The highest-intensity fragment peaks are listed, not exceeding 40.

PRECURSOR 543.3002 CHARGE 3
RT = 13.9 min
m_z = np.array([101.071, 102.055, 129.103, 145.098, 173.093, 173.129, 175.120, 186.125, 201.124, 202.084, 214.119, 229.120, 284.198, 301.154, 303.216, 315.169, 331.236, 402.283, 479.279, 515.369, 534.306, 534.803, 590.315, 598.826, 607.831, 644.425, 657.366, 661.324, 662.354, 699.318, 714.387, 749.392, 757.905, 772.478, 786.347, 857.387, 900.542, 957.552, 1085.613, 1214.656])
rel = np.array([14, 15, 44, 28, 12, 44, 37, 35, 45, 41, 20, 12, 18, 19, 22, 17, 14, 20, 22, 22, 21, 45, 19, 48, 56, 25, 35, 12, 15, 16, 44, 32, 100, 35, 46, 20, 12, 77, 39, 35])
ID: ISNVEQGQQELVKR
Est. probability: 0.99
Calculated monoisotopic mass: 1626.8689 Da; Precursor error: +6.0 ppm; Intensity explained: 74%; Bonds covered: 11 of 13; From protein: Chromosome partition protein Smc (SAMN02745219_02459, A0A1M6IZG0); Residues: 104-117; Neutral mass: 1626.879 Da; Residues whose order the peaks leave open: G7-Q8, Q9-E10
Annotated peaks:
y13 2+ 757.91
y8 957.55
y10 2+ 607.83
y10-H2O 2+ 598.83
b2 201.12
y12 2+ 714.39
a2 173.13
int SN 202.08
y9 1085.61
y1 175.12
y10 1214.66
int NV-CO 186.13
y6 772.48
y11 2+ 657.37
y13-NH3 2+ 749.39
y2 303.22
y4 515.37
y8 2+ 479.28
y9-H2O 2+ 534.31
int NV 214.12
y3 402.28
int SNV 301.15
b3 315.17
imm E 102.06
imm Q 101.07
int VE 229.12

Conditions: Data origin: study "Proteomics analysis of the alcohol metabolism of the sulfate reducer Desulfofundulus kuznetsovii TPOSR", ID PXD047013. Species sampled: Desulfofundulus sp. TPOSR. Recorded for this sample: strain: TPOSR (DSM 110707); genome: GCF_011393055.1; material: cells; time: mid-exponential phase. enzyme=trypsin. Acquisition: HCD on Orbitrap Exploris 480.